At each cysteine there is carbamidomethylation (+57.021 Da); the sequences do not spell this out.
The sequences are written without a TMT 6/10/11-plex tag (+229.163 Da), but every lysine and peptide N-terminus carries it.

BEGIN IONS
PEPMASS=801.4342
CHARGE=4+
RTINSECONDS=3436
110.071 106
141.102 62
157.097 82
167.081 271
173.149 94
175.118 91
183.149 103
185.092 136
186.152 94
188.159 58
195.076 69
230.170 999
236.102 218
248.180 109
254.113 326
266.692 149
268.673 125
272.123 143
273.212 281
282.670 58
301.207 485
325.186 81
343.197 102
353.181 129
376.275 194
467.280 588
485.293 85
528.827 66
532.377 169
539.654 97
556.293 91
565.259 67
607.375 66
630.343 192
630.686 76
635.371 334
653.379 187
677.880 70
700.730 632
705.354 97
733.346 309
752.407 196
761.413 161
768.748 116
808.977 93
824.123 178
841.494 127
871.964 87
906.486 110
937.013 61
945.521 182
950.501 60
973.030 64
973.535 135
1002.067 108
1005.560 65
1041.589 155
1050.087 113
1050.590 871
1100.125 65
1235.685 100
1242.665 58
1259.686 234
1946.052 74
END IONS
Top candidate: APS[+79.9663]PAPSSVPLGSEKPSNVSQDRK
Certainty: strong, 90%
Modifications: phosphorylation on S3; Elemental formula: C127[13C]12H232N34[15N]3O46P; Explained intensity: 74%; Backbone bonds with an ion: 11 of 23; From protein: Ankyrin repeat domain-containing protein 17 (ANKRD17, O75179); Precursor neutral mass: 3201.708 Da
Peaks accounted for: [(230.17, "whole tag"), (1050.59, "y15^2+"), (700.73, "y15^3+"), (467.28, "b3-H3PO4"), (301.21, "b1"), (635.37, "b5-H3PO4"), (254.11, "PSS-H2O internal"), (733.35, "b5"), (273.21, "a1"), (167.08, "PS-H2O internal"), (1259.69, "y9"), (376.28, "y1"), (630.34, "y9^2+"), (945.52, "y13^2+"), (824.12, "y19^3+"), (532.38, "y2"), (1041.59, "y15-H2O^2+"), (266.69, "y2^2+"), (272.12, "PSS internal"), (185.09, "PS internal"), (353.18, "PAPS internal"), (841.49, "PLGSEK internal"), (906.49, "b8-H3PO4"), (1002.07, "y14^2+"), (1235.69, "y19^2+"), (705.35, "a5"), (539.65, "y10^3+"), (808.98, "y10^2+"), (157.10, "PS-CO internal"), (630.69, "y13^3+"), (565.26, "b3"), (1100.13, "y16^2+"), (1005.56, "b9-H3PO4"), (937.01, "y13-NH3^2+"), (1242.67, "y9-NH3")]

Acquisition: Derived from Homo sapiens. Proteolysis: trypsin. The mass spectrometer used for acquisition was Q Exactive.